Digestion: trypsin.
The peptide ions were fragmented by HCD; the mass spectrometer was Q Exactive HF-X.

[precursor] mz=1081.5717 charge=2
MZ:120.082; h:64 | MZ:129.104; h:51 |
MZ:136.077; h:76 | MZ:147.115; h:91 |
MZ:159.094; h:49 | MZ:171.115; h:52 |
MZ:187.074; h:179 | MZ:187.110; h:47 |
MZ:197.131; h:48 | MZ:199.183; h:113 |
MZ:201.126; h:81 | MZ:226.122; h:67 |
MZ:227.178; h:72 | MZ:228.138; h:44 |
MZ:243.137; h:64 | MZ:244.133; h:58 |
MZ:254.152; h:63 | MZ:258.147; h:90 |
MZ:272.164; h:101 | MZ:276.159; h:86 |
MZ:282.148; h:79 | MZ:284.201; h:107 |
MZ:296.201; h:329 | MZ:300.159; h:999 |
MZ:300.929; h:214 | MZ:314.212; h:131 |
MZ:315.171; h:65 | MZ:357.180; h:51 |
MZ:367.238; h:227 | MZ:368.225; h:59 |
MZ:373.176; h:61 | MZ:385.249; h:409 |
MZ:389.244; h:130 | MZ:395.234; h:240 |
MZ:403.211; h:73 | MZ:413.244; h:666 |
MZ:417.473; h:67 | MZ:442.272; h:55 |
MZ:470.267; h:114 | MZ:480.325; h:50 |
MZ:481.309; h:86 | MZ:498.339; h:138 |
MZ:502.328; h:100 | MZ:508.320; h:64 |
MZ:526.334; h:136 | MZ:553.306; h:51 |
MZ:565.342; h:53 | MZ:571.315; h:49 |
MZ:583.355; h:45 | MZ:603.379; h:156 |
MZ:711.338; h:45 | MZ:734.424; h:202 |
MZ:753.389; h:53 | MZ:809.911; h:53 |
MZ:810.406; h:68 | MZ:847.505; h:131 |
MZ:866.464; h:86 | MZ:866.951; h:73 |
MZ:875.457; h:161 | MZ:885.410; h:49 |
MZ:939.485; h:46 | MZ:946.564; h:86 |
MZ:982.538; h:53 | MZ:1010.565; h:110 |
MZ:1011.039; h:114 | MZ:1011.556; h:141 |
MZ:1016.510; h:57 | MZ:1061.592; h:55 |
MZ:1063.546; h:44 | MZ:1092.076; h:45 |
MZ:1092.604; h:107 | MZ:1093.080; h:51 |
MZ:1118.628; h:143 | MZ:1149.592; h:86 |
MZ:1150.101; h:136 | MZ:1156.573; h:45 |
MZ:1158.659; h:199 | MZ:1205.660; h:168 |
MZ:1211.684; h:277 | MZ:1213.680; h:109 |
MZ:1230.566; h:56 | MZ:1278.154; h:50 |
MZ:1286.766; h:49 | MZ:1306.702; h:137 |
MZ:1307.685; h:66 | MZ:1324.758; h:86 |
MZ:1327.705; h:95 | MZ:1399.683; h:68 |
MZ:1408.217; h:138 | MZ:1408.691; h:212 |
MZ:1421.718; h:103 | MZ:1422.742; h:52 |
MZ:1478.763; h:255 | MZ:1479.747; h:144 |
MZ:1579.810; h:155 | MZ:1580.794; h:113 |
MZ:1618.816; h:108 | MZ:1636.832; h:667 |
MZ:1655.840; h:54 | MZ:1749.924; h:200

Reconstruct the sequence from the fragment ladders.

The 2+ precursor at m/z 1081.5717 corresponds to a neutral mass of 2161.129 Da.

With water plus a proton (19.018) as the starting point, the y ladder from the C-terminus reads:
y1 147.115: +128.097 = K
y2 276.159: +129.044 = E
y3 389.244: +113.085 = L/I
y4 502.328: +113.084 = L/I
y5 603.379: +101.051 = T
y6 734.424: +131.045 = M
y7 847.505: +113.081 = L/I
y? 1118.628: +271.123 = possibly D + R
y? 1205.660: +87.032 = S
y? 1306.702: +101.042 = T
y? 1478.763: +172.061 = possibly D + G
y? 1579.810: +101.047 = T
y? 1636.832: +57.022 = G
y? 1749.924: +113.092 = L/I
Taking the last y ion from MH+ leaves 412.21 = unidentified residues

For the b series, read from the N-terminus and start from a proton (1.007):
b? 187.074: +186.067 = possibly W, or A + D, or E + G
b? 300.159: +113.085 = L/I
b? 413.244: +113.085 = L/I
b? 526.334: +113.090 = L/I
b? 583.355: +57.021 = G

Partial sequence: [186.067 Da]LLLGT[172.061 Da]TS[271.123 Da]LMTLLEK. L stands for leucine or isoleucine, which have the same mass.

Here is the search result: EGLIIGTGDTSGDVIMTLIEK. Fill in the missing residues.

EG weighs 186.064, for the gap of 186.067.
GD weighs 172.048, for the gap of 172.061.
GDV weighs 271.117, for the gap of 271.123.
Whole peptide: calculated 2161.119 Da, measured 2161.129.

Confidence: 90%
Marked peaks: 129.104 is y(1)-18, 147.115 is y(1), 171.115 is internal GL, 187.074 is b(2), 199.183 is internal LI-28, 227.178 is internal LI, 243.137 is internal IE, 258.147 is y(2)-18, 272.164 is a(3), 276.159 is y(2), 282.148 is b(3)-18, 284.201 is internal GLI, 300.159 is b(3), 385.249 is a(4), 389.244 is y(3), 395.234 is b(4)-18, 413.244 is b(4), 502.328 is y(4), 508.320 is b(5)-18, 526.334 is b(5), 565.342 is b(6)-18, 583.355 is b(6), 603.379 is y(5), 734.424 is y(6), 809.911 is y(16)-18^2, 810.406 is y(16)-17^2, 847.505 is y(7), 866.464 is y(17)-18^2, 866.951 is y(17)-17^2, 875.457 is y(17)^2, 939.485 is b(10)-18, 1118.628 is y(10), 1205.660 is y(11), 1306.702 is y(12), 1478.763 is y(14), 1579.810 is y(15), 1618.816 is y(16)-18, 1636.832 is y(16), 1749.924 is y(17)